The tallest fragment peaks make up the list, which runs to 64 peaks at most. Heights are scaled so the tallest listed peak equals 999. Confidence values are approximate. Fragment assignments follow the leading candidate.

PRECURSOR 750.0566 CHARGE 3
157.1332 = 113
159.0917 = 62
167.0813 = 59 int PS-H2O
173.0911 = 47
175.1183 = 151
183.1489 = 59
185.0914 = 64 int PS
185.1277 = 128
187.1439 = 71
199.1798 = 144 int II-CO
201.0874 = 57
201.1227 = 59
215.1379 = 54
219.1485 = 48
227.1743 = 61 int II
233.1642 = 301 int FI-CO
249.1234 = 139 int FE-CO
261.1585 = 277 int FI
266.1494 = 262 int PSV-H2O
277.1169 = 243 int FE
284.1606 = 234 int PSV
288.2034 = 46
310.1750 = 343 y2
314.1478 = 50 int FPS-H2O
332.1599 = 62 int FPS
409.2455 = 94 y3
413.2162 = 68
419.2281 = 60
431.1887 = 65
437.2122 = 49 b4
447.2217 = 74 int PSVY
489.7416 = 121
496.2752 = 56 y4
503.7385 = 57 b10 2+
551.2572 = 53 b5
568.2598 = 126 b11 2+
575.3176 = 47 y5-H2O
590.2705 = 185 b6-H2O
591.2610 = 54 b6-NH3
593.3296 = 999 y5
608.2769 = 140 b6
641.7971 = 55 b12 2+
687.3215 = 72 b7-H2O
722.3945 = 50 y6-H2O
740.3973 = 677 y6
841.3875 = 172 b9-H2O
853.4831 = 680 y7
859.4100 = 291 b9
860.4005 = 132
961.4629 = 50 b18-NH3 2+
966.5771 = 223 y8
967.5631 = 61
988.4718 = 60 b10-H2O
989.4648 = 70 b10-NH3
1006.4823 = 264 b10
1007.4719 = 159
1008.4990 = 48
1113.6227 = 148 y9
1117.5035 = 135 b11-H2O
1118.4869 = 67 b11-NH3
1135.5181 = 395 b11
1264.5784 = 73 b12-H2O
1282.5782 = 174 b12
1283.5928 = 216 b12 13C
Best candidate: EGLHNGPPGFEFIIFPSVYK
Posterior probability: 99%
Alternatives: none
Mods: none | Elemental formula: C109H154N24O28 | Monoisotopic mass: 2247.1364 Da | Share of listed intensity explained: 83% | Cleavages seen: 13 of 19 | Protein's organism: Dreissena polymorpha | Precursor neutral mass: 2247.148 Da | Order not shown by the fragments: E1-H4, P7-G9, Y19-K20

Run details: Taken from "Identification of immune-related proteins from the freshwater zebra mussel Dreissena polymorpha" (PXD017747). The biological material was derived from Dreissena polymorpha. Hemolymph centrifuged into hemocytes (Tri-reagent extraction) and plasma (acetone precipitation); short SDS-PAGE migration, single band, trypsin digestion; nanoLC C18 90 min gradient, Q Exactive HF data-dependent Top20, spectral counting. The digestion used trypsin. Tandem mass spectra were obtained on Q Exactive HF.